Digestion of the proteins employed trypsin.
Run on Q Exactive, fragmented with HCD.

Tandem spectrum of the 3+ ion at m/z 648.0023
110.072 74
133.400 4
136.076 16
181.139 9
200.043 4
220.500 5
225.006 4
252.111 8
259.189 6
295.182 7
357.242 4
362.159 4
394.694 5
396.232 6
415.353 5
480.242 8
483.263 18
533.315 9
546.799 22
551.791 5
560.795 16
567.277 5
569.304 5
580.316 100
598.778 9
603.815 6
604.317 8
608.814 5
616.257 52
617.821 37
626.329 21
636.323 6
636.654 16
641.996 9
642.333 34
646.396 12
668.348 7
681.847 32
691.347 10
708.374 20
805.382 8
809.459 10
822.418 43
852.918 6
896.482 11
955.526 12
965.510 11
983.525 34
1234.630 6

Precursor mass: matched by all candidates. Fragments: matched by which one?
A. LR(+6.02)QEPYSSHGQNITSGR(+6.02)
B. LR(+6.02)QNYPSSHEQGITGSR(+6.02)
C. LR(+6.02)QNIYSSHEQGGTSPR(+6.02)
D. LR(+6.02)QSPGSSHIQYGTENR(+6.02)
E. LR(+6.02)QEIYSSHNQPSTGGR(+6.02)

Pick E, LR(+6.02)QEIYSSHNQPSTGGR(+6.02).

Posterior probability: 99%
Peak annotations: 110.07 [Imm-H] | 136.08 [Imm-Y] | 181.14 [y1] | 252.11 [int. HN] | 259.19 [b2-NH3] | 295.18 [y3] | 396.23 [y4] | 480.24 [y9²⁺] | 483.26 [y5] | 533.32 [b4] | 551.79 [b9-H2O²⁺] | 560.80 [b9²⁺] | 567.28 [y11²⁺] | 580.32 [y6] | 608.81 [b10-H2O²⁺] | 617.82 [b10²⁺] | 642.00 [precursor-H2O³⁺] | 642.33 [precursor-NH3³⁺] | 646.40 [b5] | 681.85 [b11²⁺] | 691.35 [y7-NH3] | 708.37 [y7] | 805.38 [y8-NH3] | 809.46 [b6] | 822.42 [y8] | 852.92 [b15²⁺] | 955.53 [a8] | 965.51 [b8-H2O] | 983.53 [b8] | 1234.63 [b10]